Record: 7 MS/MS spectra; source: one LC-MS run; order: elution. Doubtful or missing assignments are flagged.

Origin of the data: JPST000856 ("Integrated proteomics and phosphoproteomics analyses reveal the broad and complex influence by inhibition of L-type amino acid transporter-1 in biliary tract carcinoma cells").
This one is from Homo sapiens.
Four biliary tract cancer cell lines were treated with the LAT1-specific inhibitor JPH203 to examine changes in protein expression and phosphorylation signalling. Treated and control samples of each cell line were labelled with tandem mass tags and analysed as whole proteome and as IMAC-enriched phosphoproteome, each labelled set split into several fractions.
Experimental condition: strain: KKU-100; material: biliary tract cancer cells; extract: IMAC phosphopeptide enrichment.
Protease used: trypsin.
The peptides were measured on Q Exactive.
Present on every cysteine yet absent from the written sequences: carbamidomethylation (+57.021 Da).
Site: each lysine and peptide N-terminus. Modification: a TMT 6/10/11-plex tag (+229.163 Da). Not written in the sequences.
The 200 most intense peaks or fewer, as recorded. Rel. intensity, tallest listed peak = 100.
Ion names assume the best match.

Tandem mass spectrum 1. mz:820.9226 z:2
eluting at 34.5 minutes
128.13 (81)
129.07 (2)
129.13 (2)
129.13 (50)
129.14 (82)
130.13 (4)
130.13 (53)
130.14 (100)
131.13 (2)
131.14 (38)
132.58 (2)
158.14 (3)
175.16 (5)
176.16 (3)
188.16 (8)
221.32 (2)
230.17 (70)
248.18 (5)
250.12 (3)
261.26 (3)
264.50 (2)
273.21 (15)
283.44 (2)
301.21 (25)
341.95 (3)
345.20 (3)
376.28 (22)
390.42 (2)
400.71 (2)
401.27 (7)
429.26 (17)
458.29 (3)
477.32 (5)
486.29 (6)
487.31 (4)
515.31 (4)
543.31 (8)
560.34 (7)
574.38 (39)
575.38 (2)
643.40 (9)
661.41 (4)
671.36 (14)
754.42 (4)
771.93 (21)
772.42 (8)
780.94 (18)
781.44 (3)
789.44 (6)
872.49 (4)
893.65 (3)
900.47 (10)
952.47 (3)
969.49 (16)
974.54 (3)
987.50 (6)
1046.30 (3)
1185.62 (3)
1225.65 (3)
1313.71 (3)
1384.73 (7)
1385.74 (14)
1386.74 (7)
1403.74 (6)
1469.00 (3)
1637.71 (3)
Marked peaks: 376.28: y1; 477.32: y2; 574.38: y3; 301.21: b1; 429.26: b2; 486.29: b3; 543.31: b4; 671.36: b5; 772.42: b6; 900.47: b7; 643.40: y4-98; 952.47: y6-18; 969.49: b8-98; 273.21: a1; 401.27: a2; 458.29: a3; 515.31: a4; 771.93: precursor-98(2+); 230.17: whole tag; 128.13: reporter ion; 129.13: reporter ion; 129.13: reporter ion; 129.14: reporter ion; 130.13: reporter ion; 130.13: reporter ion; 130.14: reporter ion; 131.13: reporter ion; 131.14: reporter ion; 575.38: y3 iso1
Top candidate: AQGGQTQS[+79.9663]PTK (99%)
PTMs: phosphorylation on S8; Elemental formula: C60[13C]8H116N17[15N]2O25P; Matched intensity: 82%; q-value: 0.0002; Protein: Adenylyl cyclase-associated protein 2 (CAP2, P40123); Position in protein: 294-304; Neutral mass: 1639.831 Da

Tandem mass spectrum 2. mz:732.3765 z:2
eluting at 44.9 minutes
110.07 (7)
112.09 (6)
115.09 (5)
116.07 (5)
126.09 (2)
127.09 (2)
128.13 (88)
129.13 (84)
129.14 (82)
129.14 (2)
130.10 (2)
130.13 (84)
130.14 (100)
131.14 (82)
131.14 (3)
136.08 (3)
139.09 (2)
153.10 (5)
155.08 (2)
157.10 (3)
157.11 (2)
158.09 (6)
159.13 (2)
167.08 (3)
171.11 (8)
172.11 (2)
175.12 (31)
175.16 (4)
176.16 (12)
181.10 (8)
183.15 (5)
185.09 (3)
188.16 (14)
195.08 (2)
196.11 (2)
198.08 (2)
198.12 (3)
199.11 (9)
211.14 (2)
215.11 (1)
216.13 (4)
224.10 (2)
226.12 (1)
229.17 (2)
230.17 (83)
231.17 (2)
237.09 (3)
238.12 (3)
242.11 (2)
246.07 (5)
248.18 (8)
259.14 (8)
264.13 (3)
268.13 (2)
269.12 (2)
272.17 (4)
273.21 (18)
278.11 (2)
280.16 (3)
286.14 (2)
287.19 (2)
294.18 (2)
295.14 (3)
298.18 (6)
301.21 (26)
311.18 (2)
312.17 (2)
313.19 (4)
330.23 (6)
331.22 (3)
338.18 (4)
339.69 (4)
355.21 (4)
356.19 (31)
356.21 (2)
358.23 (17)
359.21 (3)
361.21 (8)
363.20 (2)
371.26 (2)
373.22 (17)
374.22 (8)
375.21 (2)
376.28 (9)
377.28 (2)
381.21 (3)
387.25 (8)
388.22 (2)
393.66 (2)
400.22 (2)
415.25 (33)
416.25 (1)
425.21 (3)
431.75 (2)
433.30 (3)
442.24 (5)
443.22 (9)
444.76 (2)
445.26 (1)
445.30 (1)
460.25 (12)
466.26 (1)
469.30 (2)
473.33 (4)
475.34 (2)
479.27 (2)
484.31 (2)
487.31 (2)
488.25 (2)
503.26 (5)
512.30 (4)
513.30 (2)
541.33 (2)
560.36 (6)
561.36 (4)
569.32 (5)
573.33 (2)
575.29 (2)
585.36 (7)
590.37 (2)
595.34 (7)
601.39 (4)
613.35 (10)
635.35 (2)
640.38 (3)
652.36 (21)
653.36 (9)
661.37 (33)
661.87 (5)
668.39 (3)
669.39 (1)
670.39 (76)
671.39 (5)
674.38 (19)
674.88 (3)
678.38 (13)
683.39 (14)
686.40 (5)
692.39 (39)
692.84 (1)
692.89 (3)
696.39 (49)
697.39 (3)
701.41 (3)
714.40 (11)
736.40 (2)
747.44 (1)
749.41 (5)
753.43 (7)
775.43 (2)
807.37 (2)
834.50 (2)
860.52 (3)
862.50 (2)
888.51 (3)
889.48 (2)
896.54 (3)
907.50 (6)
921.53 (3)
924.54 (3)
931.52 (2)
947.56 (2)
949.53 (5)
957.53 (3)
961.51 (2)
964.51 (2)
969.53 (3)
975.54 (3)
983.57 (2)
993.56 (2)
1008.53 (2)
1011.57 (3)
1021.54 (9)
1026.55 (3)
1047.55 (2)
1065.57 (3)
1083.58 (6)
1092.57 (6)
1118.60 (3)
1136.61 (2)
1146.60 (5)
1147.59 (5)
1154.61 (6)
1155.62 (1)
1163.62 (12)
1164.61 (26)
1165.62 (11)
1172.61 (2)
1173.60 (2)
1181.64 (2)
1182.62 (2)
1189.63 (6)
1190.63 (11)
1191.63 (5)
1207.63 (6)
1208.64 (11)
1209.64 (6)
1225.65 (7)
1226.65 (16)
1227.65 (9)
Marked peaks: 175.12: y1; 373.22: y3; 460.25: y4; 573.33: y5; 670.39: y6; 301.21: b1; 358.23: b2; 415.25: b3; 512.30: b4; 613.35: b5; 157.11: y1-18; 158.09: y1-17; 259.14: y2-17; 355.21: y3-18; 356.19: y3-17; 442.24: y4-18; 443.22: y4-17; 753.43: y7-98; 1065.57: y11-98; 595.34: b5-18; 696.39: b6-98; 993.56: b9-98; 273.21: a1; 330.23: a2; 387.25: a3; 484.31: a4; 585.36: a5; 683.39: precursor-98(2+); 268.13: int(SPT-18); 280.16: int(PLS-18); 286.14: int(SPT); 298.18: int(PLS); 112.09: R-17 immonium; 230.17: whole tag; 128.13: reporter ion; 129.13: reporter ion; 129.14: reporter ion; 129.14: reporter ion; 130.13: reporter ion; 130.14: reporter ion; 131.14: reporter ion; 131.14: reporter ion; 231.17: whole tag iso1; 374.22: y3 iso1; 416.25: b3 iso1; 513.30: b4 iso1; 671.39: y6 iso1; 697.39: b6-98 iso1
Top candidate: AGGPTT[+79.9663]PLSPTR (98%)
PTMs: phosphorylation on T6; Elemental formula: C57[13C]4H104N16[15N]O22P; Matched intensity: 60%; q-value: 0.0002; Protein: Lamin-B1 (LMNB1, P20700); Position in protein: 15-26; Neutral mass: 1462.738 Da

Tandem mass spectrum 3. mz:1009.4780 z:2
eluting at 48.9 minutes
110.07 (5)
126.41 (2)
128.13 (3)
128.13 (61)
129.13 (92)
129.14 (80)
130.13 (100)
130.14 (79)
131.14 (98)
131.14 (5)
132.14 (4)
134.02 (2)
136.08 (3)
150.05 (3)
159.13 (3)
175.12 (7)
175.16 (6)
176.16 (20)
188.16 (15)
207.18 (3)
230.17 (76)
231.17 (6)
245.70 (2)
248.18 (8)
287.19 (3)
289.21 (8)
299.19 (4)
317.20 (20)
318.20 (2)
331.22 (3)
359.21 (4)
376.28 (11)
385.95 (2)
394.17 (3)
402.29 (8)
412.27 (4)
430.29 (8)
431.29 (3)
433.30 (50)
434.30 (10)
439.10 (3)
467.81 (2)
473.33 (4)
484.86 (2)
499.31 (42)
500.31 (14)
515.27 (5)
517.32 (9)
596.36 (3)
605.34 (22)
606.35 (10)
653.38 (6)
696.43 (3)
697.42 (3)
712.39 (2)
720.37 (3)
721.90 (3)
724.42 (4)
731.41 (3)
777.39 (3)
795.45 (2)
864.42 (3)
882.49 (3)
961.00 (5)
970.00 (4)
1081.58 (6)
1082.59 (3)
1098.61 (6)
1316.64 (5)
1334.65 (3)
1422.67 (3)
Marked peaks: 376.28: y1; 433.30: y2; 605.34: y4; 720.37: y5; 777.39: y6; 864.42: y7; 317.20: b1; 430.29: b2; 412.27: b2-18; 499.31: b3-98; 596.36: b4-98; 653.38: b5-98; 724.42: b6-98; 795.45: b7-98; 882.49: b8-98; 289.21: a1; 402.29: a2; 230.17: whole tag; 128.13: reporter ion; 128.13: reporter ion; 129.13: reporter ion; 129.14: reporter ion; 130.13: reporter ion; 130.14: reporter ion; 131.14: reporter ion; 131.14: reporter ion; 132.14: reporter ion iso1; 231.17: whole tag iso1; 318.20: b1 iso1; 431.29: b2 iso1; 434.30: y2 iso1; 500.31: b3-98 iso1; 606.35: y4 iso1
Top candidate: SLS[+79.9663]PGAASSSSGDGDGK (98%)
PTMs: phosphorylation on S3; Elemental formula: C73[13C]8H135N20[15N]2O35P; Matched intensity: 83%; Protein: Zinc finger protein AEBP2 (AEBP2, Q6ZN18); Position in protein: 139-155; Neutral mass: 2016.941 Da

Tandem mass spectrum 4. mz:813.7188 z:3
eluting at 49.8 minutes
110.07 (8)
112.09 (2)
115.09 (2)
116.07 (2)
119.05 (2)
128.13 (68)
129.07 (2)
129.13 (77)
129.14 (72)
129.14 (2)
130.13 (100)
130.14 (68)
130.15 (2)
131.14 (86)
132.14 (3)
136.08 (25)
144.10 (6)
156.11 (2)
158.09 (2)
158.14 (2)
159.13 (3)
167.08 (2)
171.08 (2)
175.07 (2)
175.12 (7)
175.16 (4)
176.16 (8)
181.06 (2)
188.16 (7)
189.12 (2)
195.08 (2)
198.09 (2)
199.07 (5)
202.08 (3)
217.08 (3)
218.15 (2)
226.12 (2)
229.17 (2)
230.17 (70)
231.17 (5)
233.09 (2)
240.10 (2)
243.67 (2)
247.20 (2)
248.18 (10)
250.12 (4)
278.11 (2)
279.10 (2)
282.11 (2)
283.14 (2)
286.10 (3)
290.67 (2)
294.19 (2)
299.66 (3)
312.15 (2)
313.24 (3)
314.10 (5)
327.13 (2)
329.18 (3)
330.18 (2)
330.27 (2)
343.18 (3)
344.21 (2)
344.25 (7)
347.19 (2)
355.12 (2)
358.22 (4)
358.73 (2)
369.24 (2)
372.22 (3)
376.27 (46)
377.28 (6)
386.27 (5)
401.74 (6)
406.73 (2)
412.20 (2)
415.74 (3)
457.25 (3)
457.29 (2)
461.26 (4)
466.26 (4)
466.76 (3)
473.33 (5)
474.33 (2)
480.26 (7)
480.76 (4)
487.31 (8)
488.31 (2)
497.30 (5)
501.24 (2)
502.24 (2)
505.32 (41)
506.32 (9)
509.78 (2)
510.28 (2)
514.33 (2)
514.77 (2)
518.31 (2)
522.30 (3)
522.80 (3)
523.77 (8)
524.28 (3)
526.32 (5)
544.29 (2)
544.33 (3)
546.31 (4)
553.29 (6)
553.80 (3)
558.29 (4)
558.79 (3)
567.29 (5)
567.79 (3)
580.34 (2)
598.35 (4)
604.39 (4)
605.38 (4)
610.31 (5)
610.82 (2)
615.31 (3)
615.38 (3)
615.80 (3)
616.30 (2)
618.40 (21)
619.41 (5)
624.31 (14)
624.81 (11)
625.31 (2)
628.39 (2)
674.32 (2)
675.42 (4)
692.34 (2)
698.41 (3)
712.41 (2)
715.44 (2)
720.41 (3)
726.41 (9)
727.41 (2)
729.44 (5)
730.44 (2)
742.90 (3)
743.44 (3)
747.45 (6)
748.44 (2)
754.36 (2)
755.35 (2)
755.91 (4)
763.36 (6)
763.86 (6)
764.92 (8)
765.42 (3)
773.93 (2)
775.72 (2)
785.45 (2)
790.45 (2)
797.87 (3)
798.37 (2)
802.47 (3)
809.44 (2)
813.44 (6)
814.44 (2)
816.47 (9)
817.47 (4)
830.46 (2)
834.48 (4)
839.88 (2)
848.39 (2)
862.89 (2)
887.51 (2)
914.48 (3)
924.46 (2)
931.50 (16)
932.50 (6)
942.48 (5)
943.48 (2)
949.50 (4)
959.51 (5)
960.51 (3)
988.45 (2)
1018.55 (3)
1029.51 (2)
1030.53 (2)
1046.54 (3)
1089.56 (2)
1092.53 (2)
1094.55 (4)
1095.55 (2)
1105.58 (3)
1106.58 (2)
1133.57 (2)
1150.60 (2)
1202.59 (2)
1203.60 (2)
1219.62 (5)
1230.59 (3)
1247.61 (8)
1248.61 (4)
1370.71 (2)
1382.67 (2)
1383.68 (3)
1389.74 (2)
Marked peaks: 376.27: y1; 505.32: y2; 618.40: y3; 747.45: y4; 386.27: b1; 514.33: b2; 615.38: b3; 743.44: b4; 372.22: b4(2+); 830.46: b5; 415.74: b5(2+); 959.51: b6; 480.26: b6(2+); 1046.54: b7; 523.77: b7(2+); 1133.57: b8; 567.29: b8(2+); 1247.61: b9; 624.31: b9(2+); 763.36: b11(2+); 487.31: y2-18; 729.44: y4-18; 816.47: y5-98; 931.50: y6-98; 1094.55: y7-98; 1382.67: y10-98; 497.30: b2-17; 598.35: b3-17; 726.41: b4-17; 406.73: b5-18(2+); 942.48: b6-17; 1029.51: b7-17; 514.77: b7-18(2+); 558.29: b8-18(2+); 1230.59: b9-17; 615.31: b9-18(2+); 754.36: b11-18(2+); 797.87: b12-98(2+); 715.44: a4; 802.47: a5; 1018.55: a7; 1105.58: a8; 1219.62: a9; 175.07: int(SS); 199.07: int(SE-18); 202.08: int(SN); 217.08: int(SE); 250.12: int(NY-28); 278.11: int(NY); 279.10: int(YD); 112.09: R-17 immonium; 136.08: Y immonium; 230.17: whole tag; 128.13: reporter ion; 129.13: reporter ion; 129.14: reporter ion; 129.14: reporter ion; 130.13: reporter ion; 130.14: reporter ion; 130.15: reporter ion; 131.14: reporter ion; 132.14: reporter ion iso1; 231.17: whole tag iso1; 377.28: y1 iso1; 480.76: b6(2+) iso1; 488.31: y2-18 iso1; 506.32: y2 iso1; 524.28: b7(2+) iso1; 558.79: b8-18(2+) iso1; 567.79: b8(2+) iso1; 615.80: b9-18(2+) iso1; 616.30: b9-18(2+) iso2; 619.41: y3 iso1; 624.81: b9(2+) iso1; 625.31: b9(2+) iso2; 727.41: b4-17 iso1; 730.44: y4-18 iso1; 748.44: y4 iso1; 763.86: b11(2+) iso1; 798.37: b12-98(2+) iso1; 817.47: y5-98 iso1; 932.50: y6-98 iso1; 943.48: b6-17 iso1; 960.51: b6 iso1; 1095.55: y7-98 iso1; 1106.58: a8 iso1; 1248.61: b9 iso1; 1383.68: y10-98 iso1
Top candidate: RQTQSESSNYDS[+79.9663]ELEK (98%)
PTMs: phosphorylation on S12; Elemental formula: C92[13C]8H162N25[15N]2O41P; Matched intensity: 76%; Protein: Transcriptional regulator ATRX (ATRX, P46100); Position in protein: 808-823; Neutral mass: 2438.135 Da

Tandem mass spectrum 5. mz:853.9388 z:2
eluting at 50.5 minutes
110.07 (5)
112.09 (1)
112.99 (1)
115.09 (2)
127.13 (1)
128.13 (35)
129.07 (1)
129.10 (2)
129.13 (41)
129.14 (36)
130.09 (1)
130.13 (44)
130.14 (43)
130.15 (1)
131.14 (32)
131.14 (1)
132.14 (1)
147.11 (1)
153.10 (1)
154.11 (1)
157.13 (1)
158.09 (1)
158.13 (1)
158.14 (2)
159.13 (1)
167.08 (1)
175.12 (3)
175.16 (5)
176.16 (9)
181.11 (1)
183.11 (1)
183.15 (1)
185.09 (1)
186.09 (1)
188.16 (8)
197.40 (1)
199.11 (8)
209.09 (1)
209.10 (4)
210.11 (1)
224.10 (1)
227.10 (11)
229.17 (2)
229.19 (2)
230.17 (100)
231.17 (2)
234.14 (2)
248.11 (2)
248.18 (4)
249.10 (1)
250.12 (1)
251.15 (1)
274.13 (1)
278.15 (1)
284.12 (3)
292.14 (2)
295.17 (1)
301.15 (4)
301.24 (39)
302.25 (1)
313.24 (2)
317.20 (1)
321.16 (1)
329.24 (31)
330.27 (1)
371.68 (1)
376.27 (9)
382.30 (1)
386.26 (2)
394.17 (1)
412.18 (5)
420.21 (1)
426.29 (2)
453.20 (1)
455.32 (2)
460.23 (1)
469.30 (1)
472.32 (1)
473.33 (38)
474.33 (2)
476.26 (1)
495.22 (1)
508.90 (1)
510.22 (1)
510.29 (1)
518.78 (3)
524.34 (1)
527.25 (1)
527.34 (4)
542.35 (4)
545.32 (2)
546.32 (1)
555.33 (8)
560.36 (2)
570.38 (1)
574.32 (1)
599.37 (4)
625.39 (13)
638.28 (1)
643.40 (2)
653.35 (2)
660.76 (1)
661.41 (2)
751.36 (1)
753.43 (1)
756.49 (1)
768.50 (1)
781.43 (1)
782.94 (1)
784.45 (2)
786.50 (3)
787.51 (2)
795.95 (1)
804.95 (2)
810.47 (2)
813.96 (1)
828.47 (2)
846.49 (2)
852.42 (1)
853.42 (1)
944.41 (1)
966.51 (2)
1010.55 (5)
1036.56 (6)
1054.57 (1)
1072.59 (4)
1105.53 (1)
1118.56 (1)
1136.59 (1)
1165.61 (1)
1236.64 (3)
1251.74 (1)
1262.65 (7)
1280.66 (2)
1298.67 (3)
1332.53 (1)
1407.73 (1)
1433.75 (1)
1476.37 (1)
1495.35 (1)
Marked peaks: 376.27: y1; 473.33: y2; 560.36: y3; 329.24: b1; 426.29: b2; 555.33: b3; 781.43: b5; 966.51: b7; 455.32: y2-18; 542.35: y3-18; 643.40: y4-98; 828.47: y6-98; 1054.57: y8-98; 1280.66: y10-98; 301.24: a1; 527.34: a3; 753.43: a5; 804.95: precursor-98(2+); 284.12: int(PEG); 412.18: int(PEGQ); 453.20: int(PEPE); 510.22: int(PEPEG); 638.28: int(PEPEGQ); 230.17: whole tag; 127.13: reporter ion; 128.13: reporter ion; 129.13: reporter ion; 129.14: reporter ion; 130.13: reporter ion; 130.14: reporter ion; 130.15: reporter ion; 131.14: reporter ion; 131.14: reporter ion; 132.14: reporter ion iso1; 231.17: whole tag iso1; 302.25: a1 iso1; 474.33: y2 iso1
Top candidate: VPEPEGQT[+79.9663]SPK (65%) or VPEPEGQTS[+79.9663]PK (35%)
Protein: PAN2-PAN3 deadenylation complex catalytic subunit PAN2 (PAN2, Q504Q3); Position in protein: 1181-1191; Neutral mass: 1705.863 Da

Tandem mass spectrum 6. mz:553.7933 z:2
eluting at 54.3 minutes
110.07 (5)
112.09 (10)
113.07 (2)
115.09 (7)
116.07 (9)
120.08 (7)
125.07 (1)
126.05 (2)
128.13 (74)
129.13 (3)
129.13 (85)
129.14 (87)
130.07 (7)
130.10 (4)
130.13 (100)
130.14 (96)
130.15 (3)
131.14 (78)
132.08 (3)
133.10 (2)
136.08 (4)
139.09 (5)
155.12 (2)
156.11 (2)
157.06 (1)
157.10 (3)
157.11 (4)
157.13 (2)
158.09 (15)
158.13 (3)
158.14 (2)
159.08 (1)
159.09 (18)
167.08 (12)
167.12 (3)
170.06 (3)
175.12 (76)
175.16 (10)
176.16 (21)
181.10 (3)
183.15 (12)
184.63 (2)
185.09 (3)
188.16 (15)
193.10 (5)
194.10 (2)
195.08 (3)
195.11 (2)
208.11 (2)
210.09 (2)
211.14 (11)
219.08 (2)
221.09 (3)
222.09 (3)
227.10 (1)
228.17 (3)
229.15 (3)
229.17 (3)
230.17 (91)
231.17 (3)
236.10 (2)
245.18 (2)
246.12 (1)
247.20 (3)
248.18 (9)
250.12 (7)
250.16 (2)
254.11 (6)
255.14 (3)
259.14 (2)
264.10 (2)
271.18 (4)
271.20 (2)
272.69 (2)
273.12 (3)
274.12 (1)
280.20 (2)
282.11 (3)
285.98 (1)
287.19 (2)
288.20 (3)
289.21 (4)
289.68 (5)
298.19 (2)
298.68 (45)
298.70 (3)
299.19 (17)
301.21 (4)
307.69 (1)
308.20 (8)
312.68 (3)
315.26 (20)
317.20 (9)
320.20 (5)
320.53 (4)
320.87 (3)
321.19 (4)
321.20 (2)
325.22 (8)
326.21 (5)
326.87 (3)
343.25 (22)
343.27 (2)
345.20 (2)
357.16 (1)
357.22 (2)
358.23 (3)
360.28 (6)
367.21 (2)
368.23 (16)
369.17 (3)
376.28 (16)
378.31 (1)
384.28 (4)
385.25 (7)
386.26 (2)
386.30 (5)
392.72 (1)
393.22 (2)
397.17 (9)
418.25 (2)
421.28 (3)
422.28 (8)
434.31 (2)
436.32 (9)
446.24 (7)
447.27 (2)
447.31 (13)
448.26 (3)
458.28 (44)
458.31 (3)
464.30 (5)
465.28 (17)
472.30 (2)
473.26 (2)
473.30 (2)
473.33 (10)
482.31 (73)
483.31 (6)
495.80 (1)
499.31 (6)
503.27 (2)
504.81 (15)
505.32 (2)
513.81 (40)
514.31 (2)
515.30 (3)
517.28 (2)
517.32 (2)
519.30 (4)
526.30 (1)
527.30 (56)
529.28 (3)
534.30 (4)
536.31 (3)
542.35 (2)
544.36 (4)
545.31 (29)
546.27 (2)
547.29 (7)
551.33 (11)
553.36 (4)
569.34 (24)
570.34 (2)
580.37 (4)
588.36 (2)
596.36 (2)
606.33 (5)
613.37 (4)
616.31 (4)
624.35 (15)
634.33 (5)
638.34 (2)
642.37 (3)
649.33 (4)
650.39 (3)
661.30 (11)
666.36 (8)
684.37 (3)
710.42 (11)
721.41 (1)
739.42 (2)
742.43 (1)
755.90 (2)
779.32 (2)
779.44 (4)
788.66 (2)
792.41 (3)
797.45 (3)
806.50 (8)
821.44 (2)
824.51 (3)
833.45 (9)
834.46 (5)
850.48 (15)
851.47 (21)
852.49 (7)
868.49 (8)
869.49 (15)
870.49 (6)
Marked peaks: 175.12: y1; 288.20: y2; 385.25: y3; 482.31: y4; 343.25: b1; 458.28: b2; 157.11: y1-18; 158.09: y1-17; 271.18: y2-17; 368.23: y3-17; 464.30: y4-18; 465.28: y4-17; 551.33: y5-98; 666.36: y6-98; 527.30: b3-98; 624.35: b4-98; 721.41: b5-98; 315.26: a1; 504.81: precursor-98(2+); 308.20: int(PPI); 112.09: R-17 immonium; 230.17: whole tag; 128.13: reporter ion; 129.13: reporter ion; 129.13: reporter ion; 129.14: reporter ion; 130.13: reporter ion; 130.14: reporter ion; 130.15: reporter ion; 131.14: reporter ion; 231.17: whole tag iso1; 386.26: y3 iso1; 483.31: y4 iso1
Top candidate: IDS[+79.9663]PPIR (99%)
PTMs: phosphorylation on S3; Elemental formula: C43[13C]4H81N11[15N]O16P; Matched intensity: 55%; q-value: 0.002; Protein: SLIT-ROBO Rho GTPase-activating protein 1 (SRGAP1, Q7Z6B7); Position in protein: 930-936; Neutral mass: 1105.572 Da

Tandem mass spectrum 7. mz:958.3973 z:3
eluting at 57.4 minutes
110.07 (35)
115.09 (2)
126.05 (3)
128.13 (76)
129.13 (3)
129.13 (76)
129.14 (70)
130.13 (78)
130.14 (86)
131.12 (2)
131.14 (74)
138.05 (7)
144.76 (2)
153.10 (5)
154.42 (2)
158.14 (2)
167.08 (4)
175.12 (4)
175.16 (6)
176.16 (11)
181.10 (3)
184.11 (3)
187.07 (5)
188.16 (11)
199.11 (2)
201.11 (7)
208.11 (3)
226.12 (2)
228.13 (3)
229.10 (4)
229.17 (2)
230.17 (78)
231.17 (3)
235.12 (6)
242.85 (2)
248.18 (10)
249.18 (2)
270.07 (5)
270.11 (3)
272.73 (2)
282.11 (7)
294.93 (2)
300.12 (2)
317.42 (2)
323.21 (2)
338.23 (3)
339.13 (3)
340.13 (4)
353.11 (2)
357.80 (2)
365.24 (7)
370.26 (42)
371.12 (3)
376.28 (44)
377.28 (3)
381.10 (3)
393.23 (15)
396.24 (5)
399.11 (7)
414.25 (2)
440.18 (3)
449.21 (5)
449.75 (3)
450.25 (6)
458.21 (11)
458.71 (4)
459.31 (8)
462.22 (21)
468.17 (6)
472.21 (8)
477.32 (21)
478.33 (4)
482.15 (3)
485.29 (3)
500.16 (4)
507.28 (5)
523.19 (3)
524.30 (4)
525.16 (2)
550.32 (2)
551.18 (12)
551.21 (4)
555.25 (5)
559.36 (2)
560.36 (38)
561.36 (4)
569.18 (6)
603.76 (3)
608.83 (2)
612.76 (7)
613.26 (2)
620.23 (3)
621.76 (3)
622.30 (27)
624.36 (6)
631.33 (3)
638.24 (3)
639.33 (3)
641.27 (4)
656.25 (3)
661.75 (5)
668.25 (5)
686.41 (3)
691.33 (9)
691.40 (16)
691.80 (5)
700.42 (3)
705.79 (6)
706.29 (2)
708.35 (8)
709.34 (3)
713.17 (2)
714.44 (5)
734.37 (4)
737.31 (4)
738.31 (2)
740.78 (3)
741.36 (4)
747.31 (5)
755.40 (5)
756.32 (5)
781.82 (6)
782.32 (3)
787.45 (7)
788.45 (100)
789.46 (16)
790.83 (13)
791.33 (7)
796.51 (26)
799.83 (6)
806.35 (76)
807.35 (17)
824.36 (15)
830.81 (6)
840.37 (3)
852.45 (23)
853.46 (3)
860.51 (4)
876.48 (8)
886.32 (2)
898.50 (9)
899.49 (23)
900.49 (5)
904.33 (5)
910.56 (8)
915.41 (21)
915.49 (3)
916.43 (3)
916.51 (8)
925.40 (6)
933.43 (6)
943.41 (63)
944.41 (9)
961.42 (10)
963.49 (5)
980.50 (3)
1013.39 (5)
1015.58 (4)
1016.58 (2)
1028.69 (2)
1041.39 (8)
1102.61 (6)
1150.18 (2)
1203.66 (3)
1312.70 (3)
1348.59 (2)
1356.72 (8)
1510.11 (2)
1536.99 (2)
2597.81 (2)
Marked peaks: 376.28: y1; 477.32: y2; 624.36: y3; 755.40: y4; 852.45: y5; 980.50: y6; 393.23: b1; 450.25: b2; 507.28: b3; 622.30: b4; 904.33: b6; 1041.39: b7; 459.31: y2-18; 560.36: y3-64; 691.40: y4-64; 788.45: y5-64; 916.51: y6-64; 963.49: y6-17; 1015.58: y7-64; 1102.61: y8-64; 1203.66: y9-64; 691.33: b5-98; 806.35: b6-98; 886.32: b6-18; 943.41: b7-98; 472.21: b7-98(2+); 661.75: b10-98(2+); 365.24: a1; 1013.39: a7; 110.07: H immonium; 230.17: whole tag; 128.13: reporter ion; 129.13: reporter ion; 129.13: reporter ion; 129.14: reporter ion; 130.13: reporter ion; 130.14: reporter ion; 131.14: reporter ion; 231.17: whole tag iso1; 377.28: y1 iso1; 478.33: y2 iso1; 561.36: y3-64 iso1; 789.46: y5-64 iso1; 807.35: b6-98 iso1; 853.46: y5 iso1; 944.41: b7-98 iso1; 1016.58: y7-64 iso1
Top candidate: YGGDS[+79.9663]DHPS[+79.9663]DGETSVQPMM[+15.9949]TK (85%) or YGGDS[+79.9663]DHPSDGETS[+79.9663]VQPMM[+15.9949]TK (5%)
PTMs: phosphorylation on S5, phosphorylation on S9 and oxidation on M19; Elemental formula: C107[13C]8H181N27[15N]2O48P2S2; Matched intensity: 64%; Protein: Microprocessor complex subunit DGCR8 (DGCR8, Q8WYQ5); Position in protein: 267-287; Neutral mass: 2872.170 Da